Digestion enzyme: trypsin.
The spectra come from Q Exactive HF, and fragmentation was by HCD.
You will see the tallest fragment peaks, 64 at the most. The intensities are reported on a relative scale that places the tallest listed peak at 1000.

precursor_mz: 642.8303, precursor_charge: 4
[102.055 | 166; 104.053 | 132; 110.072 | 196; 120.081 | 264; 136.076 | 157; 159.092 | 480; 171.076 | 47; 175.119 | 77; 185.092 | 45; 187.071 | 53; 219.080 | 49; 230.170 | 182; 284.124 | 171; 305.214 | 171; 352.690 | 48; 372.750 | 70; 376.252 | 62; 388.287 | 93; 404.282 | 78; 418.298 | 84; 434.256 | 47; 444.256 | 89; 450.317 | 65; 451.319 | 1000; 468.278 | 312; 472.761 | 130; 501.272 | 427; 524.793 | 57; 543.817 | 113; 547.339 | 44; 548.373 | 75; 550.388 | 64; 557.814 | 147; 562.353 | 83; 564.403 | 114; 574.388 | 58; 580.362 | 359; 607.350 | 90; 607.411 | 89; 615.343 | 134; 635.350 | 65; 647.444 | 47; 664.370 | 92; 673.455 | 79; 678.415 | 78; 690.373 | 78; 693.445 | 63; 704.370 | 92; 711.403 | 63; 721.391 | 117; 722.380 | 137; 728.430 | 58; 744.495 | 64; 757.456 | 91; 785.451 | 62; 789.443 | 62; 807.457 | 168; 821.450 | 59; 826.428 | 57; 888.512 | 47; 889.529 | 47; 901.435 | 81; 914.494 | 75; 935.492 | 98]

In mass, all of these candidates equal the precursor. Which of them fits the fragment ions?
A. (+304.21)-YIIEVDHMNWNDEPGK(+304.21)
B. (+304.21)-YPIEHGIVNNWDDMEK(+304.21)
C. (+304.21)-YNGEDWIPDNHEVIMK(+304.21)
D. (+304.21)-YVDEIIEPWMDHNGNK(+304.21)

Selected: B, (+304.21)-YPIEHGIVNNWDDMEK(+304.21).

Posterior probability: 0.99
Marked peaks:
- E immonium, 102.055
- M immonium, 104.053
- H immonium, 110.072
- Y immonium, 136.076
- W immonium, 159.092
- whole tag, 305.214
- y1, 451.319
- b1, 468.278
- b5++, 472.761
- b6++, 501.272
- b7++, 557.814
- y2-H2O, 562.353
- y2, 580.362
- b8++, 607.350
- b9++, 664.370
- b3, 678.415
- y3, 711.403
- b10++, 721.391
- b4-H2O, 789.443
- b4, 807.457
- y4, 826.428
Another precursor seems to contribute: (+304.21)-VC(+57.02)ASVNLADELK(+304.21)/3 at m/z 643.03, with y2 564.403, b3 635.350, y3 693.445, b4 722.380, b5 821.450, b6 935.492